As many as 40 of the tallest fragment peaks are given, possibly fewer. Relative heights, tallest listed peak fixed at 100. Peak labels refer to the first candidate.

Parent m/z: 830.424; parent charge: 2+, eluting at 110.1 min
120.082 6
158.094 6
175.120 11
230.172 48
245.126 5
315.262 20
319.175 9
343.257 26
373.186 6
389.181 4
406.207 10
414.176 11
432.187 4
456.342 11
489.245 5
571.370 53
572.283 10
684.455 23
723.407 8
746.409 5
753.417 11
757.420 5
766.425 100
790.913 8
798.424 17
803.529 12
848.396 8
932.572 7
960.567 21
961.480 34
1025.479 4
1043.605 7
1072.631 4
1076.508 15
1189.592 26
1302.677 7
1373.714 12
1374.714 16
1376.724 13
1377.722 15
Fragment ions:
y1 175.120
y3 319.175
y4 406.207
b1 343.257
b2 456.342
b3 571.370
b4 684.455
b6 960.567
y1-17 158.094
y2-17 245.126
y4-17 389.181
y5-64 489.245
y9-64 1025.479
b7-64 1043.605
a1 315.262
a6 932.572
precursor-64(2+) 798.424
F immonium 120.082
cleaved tag 230.172
Proposed sequence: (tmt)-ILDLFEM(ox)M(ox)SGSR
Reliability: confident, 99%
Modifications: a TMT 6/10/11-plex tag on the N-terminus, oxidation on M7 and oxidation on M8; Chemical formula: C68[13C]4H119N16[15N]O23S2; Explained intensity: 47%; Bond coverage: 8 of 11; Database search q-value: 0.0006; Precursor neutral mass: 1658.833 Da; Residues the ladder does not order: F5-E6, G10-S11

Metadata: The sample material stems from Desulfitobacterium hafniense DCB-2. Sample conditions: strain: DCB-2; material: cells; extract: OFF-Gel peptide fraction; fraction: 01. The proteins underwent trypsin digestion. Mass spectrometer Orbitrap Fusion Lumos, fragmentation HCD.